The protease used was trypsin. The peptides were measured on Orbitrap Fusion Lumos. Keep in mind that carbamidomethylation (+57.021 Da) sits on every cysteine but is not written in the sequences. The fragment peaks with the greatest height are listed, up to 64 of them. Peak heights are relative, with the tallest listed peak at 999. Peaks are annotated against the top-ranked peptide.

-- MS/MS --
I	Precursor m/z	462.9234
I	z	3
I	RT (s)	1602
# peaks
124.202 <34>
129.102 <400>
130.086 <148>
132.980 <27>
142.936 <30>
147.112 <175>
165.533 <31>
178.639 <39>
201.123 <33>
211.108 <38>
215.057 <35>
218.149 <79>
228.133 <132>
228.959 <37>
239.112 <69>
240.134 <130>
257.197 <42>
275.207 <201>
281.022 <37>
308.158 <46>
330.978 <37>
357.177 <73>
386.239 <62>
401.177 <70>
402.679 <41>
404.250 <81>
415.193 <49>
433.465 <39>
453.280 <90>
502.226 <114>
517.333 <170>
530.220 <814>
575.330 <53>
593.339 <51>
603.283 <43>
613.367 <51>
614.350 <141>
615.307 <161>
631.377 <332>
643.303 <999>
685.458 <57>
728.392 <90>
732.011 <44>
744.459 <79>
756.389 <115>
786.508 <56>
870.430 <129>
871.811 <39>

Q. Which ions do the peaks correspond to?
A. y1 +K = 147.112, y2 +K = 275.207, y3 +E = 404.250, y4 +L = 517.333, y5 +N = 631.377, y6 +I = 744.459, b3 +DRE = 401.177, b4 +E = 530.220, b5 +L = 643.303, b6 +I = 756.389, b7 +N = 870.430, y1-H2O = 129.102, y1-NH3 = 130.086, y2-H2O = 257.197, y3-H2O = 386.239, y5-H2O = 613.367, y5-NH3 = 614.350, a4 = 502.226, a5 = 615.307, a6 = 728.392, IN internal = 228.133, NLE internal = 357.177, REE internal = 415.193

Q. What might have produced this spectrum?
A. DREELINLEKK, 99%